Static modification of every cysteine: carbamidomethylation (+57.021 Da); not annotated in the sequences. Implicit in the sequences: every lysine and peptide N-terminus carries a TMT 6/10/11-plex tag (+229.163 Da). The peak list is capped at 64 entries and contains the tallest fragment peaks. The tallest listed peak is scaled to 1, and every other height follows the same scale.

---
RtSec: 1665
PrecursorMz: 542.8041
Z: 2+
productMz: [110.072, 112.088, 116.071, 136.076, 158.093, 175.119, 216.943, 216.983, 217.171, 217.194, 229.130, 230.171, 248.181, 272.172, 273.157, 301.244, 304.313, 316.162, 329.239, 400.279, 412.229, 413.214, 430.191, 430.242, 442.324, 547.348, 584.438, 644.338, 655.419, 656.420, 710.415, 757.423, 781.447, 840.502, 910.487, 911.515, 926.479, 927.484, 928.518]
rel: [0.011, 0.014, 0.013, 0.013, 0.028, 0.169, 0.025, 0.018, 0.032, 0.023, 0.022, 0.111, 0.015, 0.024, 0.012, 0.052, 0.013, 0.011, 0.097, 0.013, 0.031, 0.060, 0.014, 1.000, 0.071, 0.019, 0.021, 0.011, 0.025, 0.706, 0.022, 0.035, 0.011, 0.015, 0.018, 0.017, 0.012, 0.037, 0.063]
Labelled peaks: 112.088 -> Imm-R-NH3; 136.076 -> Imm-Y; 158.093 -> y1-NH3+; 175.119 -> y1+; 230.171 -> cleaved tag; 400.279 -> b2+; 547.348 -> b3+; 710.415 -> b4+; 781.447 -> b5+; 910.487 -> b6+
Possible identities:
1. AVFYAER (strong)
PTMs: only the fixed ones
Precursor error: +1.9 ppm
Intensity explained: 14%
Source protein: Neurobeachin (Nbea, A0A8I6AP41)
Protein positions: 2344-2350
Organism: Rattus norvegicus

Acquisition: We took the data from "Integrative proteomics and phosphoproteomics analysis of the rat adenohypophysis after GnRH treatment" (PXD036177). The sample is from Rattus norvegicus. Recorded for this sample: material: adenohypophysis; multiplexed conditions: negative control and GnRH (gonadorelin) treated. The enzyme used for digestion was trypsin. Acquisition: HCD on Q Exactive HF.